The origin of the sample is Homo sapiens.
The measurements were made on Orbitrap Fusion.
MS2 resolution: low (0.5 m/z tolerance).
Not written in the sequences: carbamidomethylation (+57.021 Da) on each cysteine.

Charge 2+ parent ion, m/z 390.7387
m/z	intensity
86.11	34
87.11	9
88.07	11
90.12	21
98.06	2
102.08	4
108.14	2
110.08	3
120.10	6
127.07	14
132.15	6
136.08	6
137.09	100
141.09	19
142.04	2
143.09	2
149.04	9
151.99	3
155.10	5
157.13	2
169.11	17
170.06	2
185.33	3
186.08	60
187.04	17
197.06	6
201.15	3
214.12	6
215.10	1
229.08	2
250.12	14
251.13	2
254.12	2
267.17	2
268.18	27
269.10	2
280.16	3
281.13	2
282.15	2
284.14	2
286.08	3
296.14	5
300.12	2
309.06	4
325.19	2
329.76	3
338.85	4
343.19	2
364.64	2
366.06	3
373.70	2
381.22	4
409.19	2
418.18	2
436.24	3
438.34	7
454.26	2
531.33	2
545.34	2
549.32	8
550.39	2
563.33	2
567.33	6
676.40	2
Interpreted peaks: 132.15 (y1), 268.18 (y2), 381.22 (y3), 438.34 (y4), 567.33 (y5), 284.14 (y5 2+), 214.12 (b2), 250.12 (y2-H2O), 549.32 (y5-H2O), 197.06 (b2-NH3), 186.08 (a2), 86.11 (immonium L/I)
Assignment: NVEGLK[Label:13C(6)15N(2)]L
How sure: 99%
Mods: a heavy SILAC label on K6 | Chemical formula: C28[13C]6H61N7[15N]2O11 | Calculated mass: 779.4633 Da | Cleavages seen: 5 of 6 | Source protein: Protein LTV1 homolog (LTV1, Q96GA3) | Location: 469-475 | Neutral mass: 779.463 Da